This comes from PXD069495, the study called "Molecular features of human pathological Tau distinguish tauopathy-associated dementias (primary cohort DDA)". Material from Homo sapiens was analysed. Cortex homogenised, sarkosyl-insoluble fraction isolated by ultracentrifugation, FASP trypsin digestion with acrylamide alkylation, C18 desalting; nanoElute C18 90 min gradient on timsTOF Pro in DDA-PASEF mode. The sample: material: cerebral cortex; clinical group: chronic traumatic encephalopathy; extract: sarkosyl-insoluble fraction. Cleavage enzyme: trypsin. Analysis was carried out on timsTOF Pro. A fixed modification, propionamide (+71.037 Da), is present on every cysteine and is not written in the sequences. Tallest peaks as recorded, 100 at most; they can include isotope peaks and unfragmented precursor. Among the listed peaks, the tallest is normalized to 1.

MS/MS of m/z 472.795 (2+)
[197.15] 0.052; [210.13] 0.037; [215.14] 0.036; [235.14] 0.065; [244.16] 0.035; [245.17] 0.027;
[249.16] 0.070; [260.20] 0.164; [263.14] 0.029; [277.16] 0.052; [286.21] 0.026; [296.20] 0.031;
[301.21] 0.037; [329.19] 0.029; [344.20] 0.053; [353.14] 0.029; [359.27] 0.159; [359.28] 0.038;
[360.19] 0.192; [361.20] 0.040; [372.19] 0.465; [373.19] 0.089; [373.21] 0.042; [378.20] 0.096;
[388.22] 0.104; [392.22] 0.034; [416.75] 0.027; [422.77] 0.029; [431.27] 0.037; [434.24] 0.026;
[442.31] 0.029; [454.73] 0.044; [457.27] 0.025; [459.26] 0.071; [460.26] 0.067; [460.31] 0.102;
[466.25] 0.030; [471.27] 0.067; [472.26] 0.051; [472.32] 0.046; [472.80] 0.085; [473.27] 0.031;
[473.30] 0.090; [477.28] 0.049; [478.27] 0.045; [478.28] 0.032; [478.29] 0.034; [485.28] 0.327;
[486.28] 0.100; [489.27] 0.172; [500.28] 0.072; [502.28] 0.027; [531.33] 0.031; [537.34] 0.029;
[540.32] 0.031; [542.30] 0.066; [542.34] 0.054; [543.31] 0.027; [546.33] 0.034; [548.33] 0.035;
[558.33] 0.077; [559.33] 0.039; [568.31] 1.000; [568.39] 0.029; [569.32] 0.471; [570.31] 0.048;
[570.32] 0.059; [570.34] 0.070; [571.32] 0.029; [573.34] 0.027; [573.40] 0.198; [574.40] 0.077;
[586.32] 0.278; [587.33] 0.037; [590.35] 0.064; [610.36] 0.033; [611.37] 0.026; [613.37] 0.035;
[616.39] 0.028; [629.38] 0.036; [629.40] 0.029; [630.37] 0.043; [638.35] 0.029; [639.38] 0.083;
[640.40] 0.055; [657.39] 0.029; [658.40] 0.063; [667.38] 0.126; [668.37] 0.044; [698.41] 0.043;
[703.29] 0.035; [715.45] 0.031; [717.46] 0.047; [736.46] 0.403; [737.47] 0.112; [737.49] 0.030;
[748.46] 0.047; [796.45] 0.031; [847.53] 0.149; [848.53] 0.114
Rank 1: IFE[Dehydrated]LTVIK (80%)
Labelled peaks: int(LT) 215.14 | y2 260.20 | a3 344.20 | y3 359.27 | b3 372.19 | b3 13C 373.19 | y4-H2O 442.31 | y4 460.31 | prec^2+ 472.80 | b4 485.28 | b4 13C 486.28 | a5 558.33 | a5 13C 559.33 | b5-H2O 568.31 | b5-H2O 13C 569.32 | b5-H2O 13C2 570.32 | b5-H2O 13C3 571.32 | y5 573.40 | y5 13C 574.40 | b5 586.32 | b6-H2O 667.38